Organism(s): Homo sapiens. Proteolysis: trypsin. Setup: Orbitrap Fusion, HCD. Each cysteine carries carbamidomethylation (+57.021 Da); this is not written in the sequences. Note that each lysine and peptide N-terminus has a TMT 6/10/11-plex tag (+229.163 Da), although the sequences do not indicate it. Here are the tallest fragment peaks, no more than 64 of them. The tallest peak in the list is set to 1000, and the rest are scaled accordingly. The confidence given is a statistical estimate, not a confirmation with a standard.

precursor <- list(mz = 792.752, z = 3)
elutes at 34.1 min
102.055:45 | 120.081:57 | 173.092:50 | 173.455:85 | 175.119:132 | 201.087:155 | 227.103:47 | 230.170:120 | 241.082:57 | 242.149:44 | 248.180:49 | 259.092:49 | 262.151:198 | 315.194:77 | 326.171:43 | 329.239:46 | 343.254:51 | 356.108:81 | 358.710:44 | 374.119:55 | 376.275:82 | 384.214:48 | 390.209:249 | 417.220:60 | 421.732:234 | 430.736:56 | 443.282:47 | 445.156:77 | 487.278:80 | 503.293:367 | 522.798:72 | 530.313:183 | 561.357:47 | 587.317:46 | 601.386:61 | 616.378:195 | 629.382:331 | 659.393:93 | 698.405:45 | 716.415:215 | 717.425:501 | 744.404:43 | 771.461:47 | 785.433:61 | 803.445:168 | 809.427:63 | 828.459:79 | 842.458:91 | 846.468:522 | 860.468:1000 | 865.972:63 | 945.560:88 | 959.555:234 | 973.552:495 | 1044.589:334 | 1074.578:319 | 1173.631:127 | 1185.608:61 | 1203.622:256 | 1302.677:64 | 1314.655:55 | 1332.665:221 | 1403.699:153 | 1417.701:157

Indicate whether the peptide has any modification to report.
No, nothing to report.

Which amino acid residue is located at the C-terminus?
The residue is arginine (R).

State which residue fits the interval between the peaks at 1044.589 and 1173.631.
The peaks are 129.042 apart, matching glutamate (E) with residue mass 129.043.

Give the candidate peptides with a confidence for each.
VNSVSSGLAEEDLETLLQSR (confidence 0.99)

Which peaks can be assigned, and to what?
y1+ = 175.12 | y2+ = 262.15 | y3+ = 390.21 | y4+ = 503.29 | y5+ = 616.38 | y6+ = 717.43 | y7+ = 846.47 | y8+ = 959.56 | y9+ = 1074.58 | y10+ = 1203.62 | y11+ = 1332.67 | y12+ = 1403.70 | b1+ = 329.24 | b2+ = 443.28 | b3+ = 530.31 | b4+ = 629.38 | b5+ = 716.42 | b6+ = 803.45 | b7+ = 860.47 | b8+ = 973.55 | b9+ = 1044.59 | b10+ = 1173.63 | b11+ = 1302.68 | b12+ = 1417.70 | y7-H2O+ = 828.46 | y10-H2O+ = 1185.61 | y11-H2O+ = 1314.66 | b5-H2O+ = 698.41 | b6-H2O+ = 785.43 | b7-H2O+ = 842.46 | a4+ = 601.39 | a8+ = 945.56 | internal-AE-CO = 173.09 | internal-AE = 201.09 | internal-EE-H2O = 241.08 | internal-LQ = 242.15 | internal-EE = 259.09 | internal-EED-H2O = 356.11 | internal-EED = 374.12 | internal-AEED = 445.16 | immonium E = 102.06 | cleaved tag = 230.17

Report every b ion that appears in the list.
b1, b2, b3, b4, b5, b6, b7, b8, b9, b10, b11 and b12.